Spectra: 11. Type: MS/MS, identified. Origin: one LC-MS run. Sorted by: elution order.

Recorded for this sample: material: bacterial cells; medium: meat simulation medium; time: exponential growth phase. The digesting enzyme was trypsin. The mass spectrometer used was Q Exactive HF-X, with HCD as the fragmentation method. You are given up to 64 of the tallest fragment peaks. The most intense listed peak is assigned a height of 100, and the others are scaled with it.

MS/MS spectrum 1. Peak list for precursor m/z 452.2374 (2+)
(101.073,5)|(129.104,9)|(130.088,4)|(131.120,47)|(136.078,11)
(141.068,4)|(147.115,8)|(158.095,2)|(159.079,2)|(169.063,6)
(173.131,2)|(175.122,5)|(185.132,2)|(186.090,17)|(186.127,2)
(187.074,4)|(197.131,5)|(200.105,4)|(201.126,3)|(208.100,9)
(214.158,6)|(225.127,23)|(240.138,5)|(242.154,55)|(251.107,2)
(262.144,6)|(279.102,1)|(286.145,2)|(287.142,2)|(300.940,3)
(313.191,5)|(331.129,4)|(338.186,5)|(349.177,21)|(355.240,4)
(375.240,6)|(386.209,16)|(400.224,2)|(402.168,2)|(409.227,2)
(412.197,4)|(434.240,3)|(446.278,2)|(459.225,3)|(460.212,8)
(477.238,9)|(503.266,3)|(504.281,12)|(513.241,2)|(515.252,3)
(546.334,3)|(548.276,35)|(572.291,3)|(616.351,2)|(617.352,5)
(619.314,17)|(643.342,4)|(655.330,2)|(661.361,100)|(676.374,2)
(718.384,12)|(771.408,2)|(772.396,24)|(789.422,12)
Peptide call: ANVDELSR, 0.90
Elemental formula: C36H62N12O15
Calculated mass: 902.4458 Da
Order not shown by the fragments: A1-N2, L6-S7
Fragment annotation: 175.122 [y1+], 375.240 [y3+], 504.281 [y4+], 619.314 [y5+], 718.384 [y6+], 186.090 [b2+], 169.063 [b2-NH3+], 158.095 [a2+]

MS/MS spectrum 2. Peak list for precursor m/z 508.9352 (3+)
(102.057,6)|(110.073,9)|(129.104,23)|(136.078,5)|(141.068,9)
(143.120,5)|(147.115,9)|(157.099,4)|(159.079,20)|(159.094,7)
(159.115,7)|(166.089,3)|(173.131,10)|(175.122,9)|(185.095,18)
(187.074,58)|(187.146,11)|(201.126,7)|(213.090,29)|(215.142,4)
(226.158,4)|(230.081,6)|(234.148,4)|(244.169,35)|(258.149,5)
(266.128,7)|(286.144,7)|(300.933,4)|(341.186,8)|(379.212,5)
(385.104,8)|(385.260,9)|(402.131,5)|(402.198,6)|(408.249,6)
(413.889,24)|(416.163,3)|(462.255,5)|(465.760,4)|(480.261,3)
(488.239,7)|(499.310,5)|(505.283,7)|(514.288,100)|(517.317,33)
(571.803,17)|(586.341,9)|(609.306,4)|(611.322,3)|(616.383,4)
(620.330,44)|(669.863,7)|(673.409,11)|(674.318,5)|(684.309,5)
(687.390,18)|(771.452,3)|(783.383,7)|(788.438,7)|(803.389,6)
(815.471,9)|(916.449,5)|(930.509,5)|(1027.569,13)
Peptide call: GEVPDPDKTSNPIR, 0.99
Elemental formula: C64H105N19O24
Calculated mass: 1523.7580 Da
Order not shown by the fragments: G1-E2, P12-I13
Fragment annotation: 175.122 [y1+], 385.260 [y3+], 499.310 [y4+], 586.341 [y5+], 687.390 [y6+], 408.249 [y7++], 930.509 [y8+], 465.760 [y8++], 1027.569 [y9+], 514.288 [y9++], 571.803 [y10++], 620.330 [y11++], 413.889 [y11+++], 669.863 [y12++], 187.074 [b2+], 286.144 [b3+], 505.283 [y9-H2O++], 611.322 [y11-H2O++], 159.079 [a2+], 258.149 [a3+], 185.095 [internal-PD-CO], 213.090 [internal-PD], 341.186 [internal-PDK], 102.057 [immonium E]

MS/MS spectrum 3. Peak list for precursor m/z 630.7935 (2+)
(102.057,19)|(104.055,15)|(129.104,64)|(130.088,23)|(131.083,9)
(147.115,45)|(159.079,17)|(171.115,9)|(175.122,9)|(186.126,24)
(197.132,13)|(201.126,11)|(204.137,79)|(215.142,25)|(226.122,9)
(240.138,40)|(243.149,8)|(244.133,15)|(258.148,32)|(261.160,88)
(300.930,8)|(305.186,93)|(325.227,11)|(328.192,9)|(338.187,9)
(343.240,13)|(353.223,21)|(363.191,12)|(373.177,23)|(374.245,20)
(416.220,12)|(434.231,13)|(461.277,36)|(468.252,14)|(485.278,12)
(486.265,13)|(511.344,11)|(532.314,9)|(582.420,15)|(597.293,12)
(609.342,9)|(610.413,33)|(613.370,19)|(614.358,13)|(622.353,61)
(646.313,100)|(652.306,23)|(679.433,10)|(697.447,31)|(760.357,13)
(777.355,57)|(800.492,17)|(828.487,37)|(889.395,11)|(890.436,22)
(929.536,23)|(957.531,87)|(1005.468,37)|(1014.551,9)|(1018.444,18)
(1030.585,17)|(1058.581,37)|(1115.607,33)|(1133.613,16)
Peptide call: EIEEYC[Carbamidomethyl]VYR, 0.90
Elemental formula: C55H81N13O19S
Calculated mass: 1259.5492 Da
Order not shown by the fragments: E1-I2, C6-V7
Fragment annotation: 175.122 [y1+], 338.187 [y2+], 597.293 [y4+], 760.357 [y5+], 889.395 [y6+], 1018.444 [y7+], 102.057 [a1+], 215.142 [a2+]
Another precursor seems to contribute: RIGALVSMETGK, charge 2, m/z 631.36; its peaks: 147.115 [y1+], 204.137 [y2+], 305.186 [y3+], 434.231 [y4+], 511.344 [b5+], 610.413 [b6+], 652.306 [y6+], 697.447 [b7+], 828.487 [b8+], 957.531 [b9+], 1058.581 [b10+], 1115.607 [b11+]

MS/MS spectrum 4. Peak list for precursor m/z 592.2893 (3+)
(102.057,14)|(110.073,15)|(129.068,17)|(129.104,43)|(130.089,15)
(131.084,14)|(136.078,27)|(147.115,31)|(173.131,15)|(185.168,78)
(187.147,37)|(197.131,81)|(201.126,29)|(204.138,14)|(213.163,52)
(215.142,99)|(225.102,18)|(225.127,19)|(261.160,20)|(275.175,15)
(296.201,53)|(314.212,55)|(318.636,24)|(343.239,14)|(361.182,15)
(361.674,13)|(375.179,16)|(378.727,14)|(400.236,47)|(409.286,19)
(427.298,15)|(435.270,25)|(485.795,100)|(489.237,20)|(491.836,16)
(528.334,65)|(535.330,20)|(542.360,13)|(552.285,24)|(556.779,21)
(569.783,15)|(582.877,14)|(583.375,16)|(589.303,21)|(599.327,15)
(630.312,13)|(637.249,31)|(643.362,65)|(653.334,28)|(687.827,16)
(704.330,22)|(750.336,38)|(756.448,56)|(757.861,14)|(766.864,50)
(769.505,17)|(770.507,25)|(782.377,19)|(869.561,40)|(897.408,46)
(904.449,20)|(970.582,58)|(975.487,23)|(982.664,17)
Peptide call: EIGTDFHASLDGQEAGK, 0.99
Elemental formula: C75H115N21O29
Calculated mass: 1773.8170 Da
Order not shown by the fragments: E1-I2, G3-T4, S9-L10, G12-E14
Fragment annotation: 147.115 [y1+], 204.138 [y2+], 275.175 [y3+], 589.303 [y6+], 704.330 [y7+], 904.449 [y9+], 975.487 [y10+], 556.779 [y11++], 630.312 [y12++], 687.827 [y13++], 766.864 [y15++], 129.104 [y1-H2O+], 130.089 [y1-NH3+], 757.861 [y15-H2O++], 225.127 [b2-H2O+], 102.057 [a1+], 215.142 [a2+], 110.073 [immonium H]
Another precursor seems to contribute: QLDHC[Carbamidomethyl]LLDETYQNK, charge 3, m/z 592.96; its peaks: 261.160 [y2+], 552.285 [y4+], 653.334 [y5+], 782.377 [y6+], 897.408 [y7+]

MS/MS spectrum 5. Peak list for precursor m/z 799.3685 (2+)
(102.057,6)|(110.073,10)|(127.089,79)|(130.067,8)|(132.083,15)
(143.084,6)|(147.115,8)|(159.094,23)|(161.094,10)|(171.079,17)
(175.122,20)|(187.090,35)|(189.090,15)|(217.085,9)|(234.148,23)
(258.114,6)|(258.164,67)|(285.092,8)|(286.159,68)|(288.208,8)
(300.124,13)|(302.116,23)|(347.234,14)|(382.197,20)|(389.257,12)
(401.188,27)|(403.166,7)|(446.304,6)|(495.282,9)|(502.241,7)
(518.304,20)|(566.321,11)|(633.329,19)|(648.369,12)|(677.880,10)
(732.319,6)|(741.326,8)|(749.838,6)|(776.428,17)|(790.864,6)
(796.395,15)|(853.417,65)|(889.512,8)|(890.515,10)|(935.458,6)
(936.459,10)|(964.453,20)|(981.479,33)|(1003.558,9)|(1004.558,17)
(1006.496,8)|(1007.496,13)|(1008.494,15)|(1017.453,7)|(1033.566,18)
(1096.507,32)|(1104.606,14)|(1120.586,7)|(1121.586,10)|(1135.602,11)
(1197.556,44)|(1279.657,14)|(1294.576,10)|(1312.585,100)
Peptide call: VWDTDQGYDETLR, 0.90
Elemental formula: C69H100N18O26
Calculated mass: 1596.7056 Da
Order not shown by the fragments: none
Fragment annotation: 175.122 [y1+], 288.208 [y2+], 389.257 [y3+], 518.304 [y4+], 633.329 [y5+], 796.395 [y6+], 853.417 [y7+], 981.479 [y8+], 1096.507 [y9+], 1197.556 [y10+], 1312.585 [y11+], 749.838 [y12++], 286.159 [b2+], 401.188 [b3+], 502.241 [b4+], 964.453 [y8-NH3+], 1294.576 [y11-H2O+], 741.326 [y12-NH3++], 258.164 [a2+], 790.864 [prec-NH3++], 189.090 [internal-DT-CO], 217.085 [internal-DT], 302.116 [internal-WD], 403.166 [internal-WDT], 102.057 [immonium E], 159.094 [immonium W]
Another precursor seems to contribute: MIHLAPNTSSSIISK, charge 2, m/z 799.95; its peaks: 147.115 [y1+], 234.148 [y2+], 347.234 [y3+], 382.197 [b3+], 495.282 [b4+], 566.321 [b5+], 1033.566 [y10+], 1104.606 [y11+]

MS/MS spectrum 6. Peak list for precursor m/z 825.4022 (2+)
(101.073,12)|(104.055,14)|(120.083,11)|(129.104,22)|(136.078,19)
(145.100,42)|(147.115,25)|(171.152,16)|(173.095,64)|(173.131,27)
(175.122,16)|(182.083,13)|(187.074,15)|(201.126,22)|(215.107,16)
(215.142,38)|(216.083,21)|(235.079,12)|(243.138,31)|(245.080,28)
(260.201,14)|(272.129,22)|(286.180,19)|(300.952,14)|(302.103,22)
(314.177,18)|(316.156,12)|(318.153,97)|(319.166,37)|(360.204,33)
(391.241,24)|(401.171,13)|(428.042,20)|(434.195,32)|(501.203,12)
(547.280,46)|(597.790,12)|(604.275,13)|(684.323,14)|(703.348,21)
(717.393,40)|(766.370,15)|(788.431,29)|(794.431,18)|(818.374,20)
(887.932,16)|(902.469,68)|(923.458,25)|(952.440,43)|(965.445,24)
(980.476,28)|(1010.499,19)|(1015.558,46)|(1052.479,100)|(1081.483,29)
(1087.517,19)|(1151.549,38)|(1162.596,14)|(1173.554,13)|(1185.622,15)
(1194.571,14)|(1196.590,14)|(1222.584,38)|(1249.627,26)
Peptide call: VDGESM[Oxidation]INAGILDGDK, 0.99
Elemental formula: C67H112N18O28S
Calculated mass: 1648.7614 Da
Order not shown by the fragments: V1-D2, G10-I11, G14-D15
Fragment annotation: 147.115 [y1+], 319.166 [y3+], 434.195 [y4+], 547.280 [y5+], 717.393 [y7+], 788.431 [y8+], 902.469 [y9+], 1015.558 [y10+], 1162.596 [y11+], 1249.627 [y12+], 215.107 [b2+], 272.129 [b3+], 401.171 [b4+], 129.104 [y1-H2O+], 1185.622 [y12-CH4SO+], 302.103 [internal-DGE], 104.055 [immonium M]

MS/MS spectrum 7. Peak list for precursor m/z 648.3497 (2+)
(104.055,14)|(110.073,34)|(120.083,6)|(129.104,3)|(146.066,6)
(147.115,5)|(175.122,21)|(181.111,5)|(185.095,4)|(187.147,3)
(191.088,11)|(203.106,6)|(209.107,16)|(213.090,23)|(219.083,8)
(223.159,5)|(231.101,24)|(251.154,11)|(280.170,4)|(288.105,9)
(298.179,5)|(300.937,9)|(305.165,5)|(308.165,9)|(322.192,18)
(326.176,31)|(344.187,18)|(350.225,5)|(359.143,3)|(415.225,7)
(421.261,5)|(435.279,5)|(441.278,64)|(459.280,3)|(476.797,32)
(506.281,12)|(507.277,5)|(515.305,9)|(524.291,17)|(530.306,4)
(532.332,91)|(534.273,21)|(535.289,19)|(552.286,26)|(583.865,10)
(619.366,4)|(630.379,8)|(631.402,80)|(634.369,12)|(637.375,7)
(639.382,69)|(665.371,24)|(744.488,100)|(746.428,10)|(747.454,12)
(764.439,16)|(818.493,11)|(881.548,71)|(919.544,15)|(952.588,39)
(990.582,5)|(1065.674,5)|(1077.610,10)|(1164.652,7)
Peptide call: MSSATALVGSMLK, 0.90
Elemental formula: C54H98N14O18S2
Calculated mass: 1294.6625 Da
Order not shown by the fragments: V8-L12
Fragment annotation: 147.115 [y1+], 634.369 [y6+], 747.454 [y7+], 818.493 [y8+], 919.544 [y9+], 990.582 [y10+], 1077.610 [y11+], 1164.652 [y12+], 219.083 [b2+], 129.104 [y1-H2O+], 530.306 [y11-H2O++], 288.105 [b3-H2O+], 359.143 [b4-H2O+], 191.088 [a2+], 104.055 [immonium M]
Another precursor seems to contribute: ETIAHLVPLFR, charge 2, m/z 648.39; its peaks: 175.122 [y1+], 231.101 [b2+], 322.192 [y2+], 344.187 [b3+], 415.225 [b4+], 435.279 [y3+], 532.332 [y4+], 552.286 [b5+], 631.402 [y5+], 665.371 [b6+], 744.488 [y6+], 764.439 [b7+], 881.548 [y7+], 952.588 [y8+], 1065.674 [y9+]

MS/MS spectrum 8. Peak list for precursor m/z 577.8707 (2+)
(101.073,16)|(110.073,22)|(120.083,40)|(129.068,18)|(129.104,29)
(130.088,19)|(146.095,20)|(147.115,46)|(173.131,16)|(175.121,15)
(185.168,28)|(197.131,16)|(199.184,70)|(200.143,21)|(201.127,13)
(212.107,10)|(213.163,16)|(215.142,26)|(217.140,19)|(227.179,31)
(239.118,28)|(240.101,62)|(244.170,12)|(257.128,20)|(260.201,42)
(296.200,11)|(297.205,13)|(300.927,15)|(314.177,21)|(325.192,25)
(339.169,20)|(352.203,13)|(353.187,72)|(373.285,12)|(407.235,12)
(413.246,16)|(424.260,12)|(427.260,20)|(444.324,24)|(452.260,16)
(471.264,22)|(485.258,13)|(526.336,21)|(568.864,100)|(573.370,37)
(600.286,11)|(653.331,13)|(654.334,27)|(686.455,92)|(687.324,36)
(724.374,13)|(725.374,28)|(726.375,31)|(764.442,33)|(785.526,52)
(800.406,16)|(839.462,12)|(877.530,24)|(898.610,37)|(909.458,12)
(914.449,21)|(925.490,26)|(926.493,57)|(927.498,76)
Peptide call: QQLVIEAIIK, 0.99
Elemental formula: C53H95N13O15
Calculated mass: 1153.7071 Da
Order not shown by the fragments: none
Fragment annotation: 147.115 [y1+], 260.201 [y2+], 373.285 [y3+], 444.324 [y4+], 573.370 [y5+], 686.455 [y6+], 785.526 [y7+], 898.610 [y8+], 257.128 [b2+], 129.104 [y1-H2O+], 130.088 [y1-NH3+], 239.118 [b2-H2O+], 240.101 [b2-NH3+], 352.203 [b3-H2O+], 353.187 [b3-NH3+], 452.260 [b4-NH3+], 764.442 [b7-H2O+], 877.530 [b8-H2O+], 101.073 [a1+], 568.864 [prec-H2O++], 185.168 [internal-LV-CO], 199.184 [internal-II-CO], 213.163 [internal-LV], 227.179 [internal-II], 314.177 [internal-IEA], 413.246 [internal-VIEA], 427.260 [internal-IEAI]
Another precursor seems to contribute: ELNLSDYFR, charge 2, m/z 578.80; its peaks: 175.121 [y1+], 485.258 [y3+], 600.286 [y4+], 687.324 [y5+], 800.406 [y6+], 914.449 [y7+]

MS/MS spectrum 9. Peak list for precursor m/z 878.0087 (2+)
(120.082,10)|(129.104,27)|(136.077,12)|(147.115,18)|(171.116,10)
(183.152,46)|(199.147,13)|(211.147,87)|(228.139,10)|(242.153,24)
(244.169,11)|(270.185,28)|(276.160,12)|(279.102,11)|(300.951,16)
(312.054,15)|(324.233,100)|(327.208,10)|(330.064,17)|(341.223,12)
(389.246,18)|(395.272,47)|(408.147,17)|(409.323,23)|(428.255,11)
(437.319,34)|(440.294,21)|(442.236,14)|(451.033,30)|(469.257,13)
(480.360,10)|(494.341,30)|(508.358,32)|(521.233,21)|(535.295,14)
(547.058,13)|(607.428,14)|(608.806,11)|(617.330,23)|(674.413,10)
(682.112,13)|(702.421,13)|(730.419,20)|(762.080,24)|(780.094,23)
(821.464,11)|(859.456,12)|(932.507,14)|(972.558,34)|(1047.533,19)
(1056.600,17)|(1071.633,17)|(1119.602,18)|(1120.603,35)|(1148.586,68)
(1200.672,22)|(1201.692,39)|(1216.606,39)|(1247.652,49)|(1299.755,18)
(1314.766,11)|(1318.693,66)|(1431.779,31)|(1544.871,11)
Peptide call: LPIIAVTDEEATIIEK, 0.99
Elemental formula: C79H135N17O27
Calculated mass: 1753.9713 Da
Order not shown by the fragments: A11-I13
Fragment annotation: 147.115 [y1+], 276.160 [y2+], 389.246 [y3+], 674.413 [y6+], 932.507 [y8+], 1047.533 [y9+], 1148.586 [y10+], 1247.652 [y11+], 1318.693 [y12+], 1431.779 [y13+], 1544.871 [y14+], 821.464 [y15++], 211.147 [b2+], 324.233 [b3+], 437.319 [b4+], 508.358 [b5+], 607.428 [b6+], 129.104 [y1-H2O+], 183.152 [a2+], 409.323 [a4+], 480.360 [a5+], 171.116 [internal-AV], 395.272 [internal-PIIA], 494.341 [internal-PIIAV]

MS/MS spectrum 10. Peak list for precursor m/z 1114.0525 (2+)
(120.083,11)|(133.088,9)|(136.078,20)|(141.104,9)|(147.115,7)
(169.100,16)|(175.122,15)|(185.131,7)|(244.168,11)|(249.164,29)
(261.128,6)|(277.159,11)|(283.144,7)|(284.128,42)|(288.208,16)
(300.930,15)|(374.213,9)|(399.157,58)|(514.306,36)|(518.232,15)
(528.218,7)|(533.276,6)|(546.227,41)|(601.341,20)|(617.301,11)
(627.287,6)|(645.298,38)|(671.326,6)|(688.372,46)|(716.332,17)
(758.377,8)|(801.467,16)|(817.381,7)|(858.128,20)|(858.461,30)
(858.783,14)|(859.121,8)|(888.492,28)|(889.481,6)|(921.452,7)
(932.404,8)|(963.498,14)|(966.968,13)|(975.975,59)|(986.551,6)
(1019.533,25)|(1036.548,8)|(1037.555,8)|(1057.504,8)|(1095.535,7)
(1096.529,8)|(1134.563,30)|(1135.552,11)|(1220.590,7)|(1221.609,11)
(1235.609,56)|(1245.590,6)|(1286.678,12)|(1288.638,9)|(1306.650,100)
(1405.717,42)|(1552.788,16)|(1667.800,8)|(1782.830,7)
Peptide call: LYPADDFVATDMSISSPELR, 0.99
Elemental formula: C98H151N23O34S
Calculated mass: 2226.0515 Da
Order not shown by the fragments: A4-D6, P17-E18
Fragment annotation: 175.122 [y1+], 288.208 [y2+], 514.306 [y4+], 601.341 [y5+], 688.372 [y6+], 801.467 [y7+], 888.492 [y8+], 1019.533 [y9+], 1134.563 [y10+], 1235.609 [y11+], 1306.650 [y12+], 1405.717 [y13+], 1552.788 [y14+], 975.975 [y18++], 1057.504 [y19++], 277.159 [b2+], 374.213 [b3+], 921.452 [b8+], 1288.638 [y12-H2O+], 966.968 [y18-H2O++], 249.164 [a2+], 141.104 [internal-PA-CO], 169.100 [internal-PA], 261.128 [internal-YP], 284.128 [internal-PAD], 399.157 [internal-PADD], 546.227 [internal-PADDF], 645.298 [internal-PADDFV], 120.083 [immonium F], 136.078 [immonium Y]

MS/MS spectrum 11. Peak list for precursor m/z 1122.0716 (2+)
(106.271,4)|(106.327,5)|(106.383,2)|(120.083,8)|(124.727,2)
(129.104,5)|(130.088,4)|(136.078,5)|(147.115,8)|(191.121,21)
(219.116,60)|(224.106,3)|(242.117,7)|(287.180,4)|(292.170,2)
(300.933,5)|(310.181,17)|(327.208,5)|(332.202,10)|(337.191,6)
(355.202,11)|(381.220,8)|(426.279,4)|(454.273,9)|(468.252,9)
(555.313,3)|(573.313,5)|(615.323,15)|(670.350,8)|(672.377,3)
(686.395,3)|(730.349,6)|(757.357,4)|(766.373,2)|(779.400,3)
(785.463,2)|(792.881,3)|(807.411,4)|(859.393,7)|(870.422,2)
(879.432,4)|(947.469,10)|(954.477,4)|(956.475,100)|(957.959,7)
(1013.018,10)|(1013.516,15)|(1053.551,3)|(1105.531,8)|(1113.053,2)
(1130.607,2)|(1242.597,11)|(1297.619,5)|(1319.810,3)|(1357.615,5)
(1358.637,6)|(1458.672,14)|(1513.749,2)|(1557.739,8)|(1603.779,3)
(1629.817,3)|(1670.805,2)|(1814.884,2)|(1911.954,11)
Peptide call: AFIPGSLVTDHFVEDFSAYK, 0.99
Elemental formula: C106H151N23O31
Calculated mass: 2242.0946 Da
Order not shown by the fragments: A1-F2, F12-V13
Fragment annotation: 147.115 [y1+], 310.181 [y2+], 381.220 [y3+], 468.252 [y4+], 615.323 [y5+], 730.349 [y6+], 859.393 [y7+], 1105.531 [y9+], 1242.597 [y10+], 1357.615 [y11+], 1458.672 [y12+], 1557.739 [y13+], 1670.805 [y14+], 879.432 [y15++], 1814.884 [y16+], 1911.954 [y17+], 956.475 [y17++], 1013.018 [y18++], 219.116 [b2+], 332.202 [b3+], 573.313 [b6+], 686.395 [b7+], 785.463 [b8+], 129.104 [y1-H2O+], 130.088 [y1-NH3+], 292.170 [y2-H2O+], 870.422 [y15-H2O++], 947.469 [y17-H2O++], 191.121 [a2+], 1113.053 [prec-H2O++], 224.106 [internal-PGS-H2O], 242.117 [internal-PGS], 355.202 [internal-IPGS], 454.273 [internal-PGSLV], 120.083 [immonium F], 136.078 [immonium Y], 1013.516 [y18++ M+1]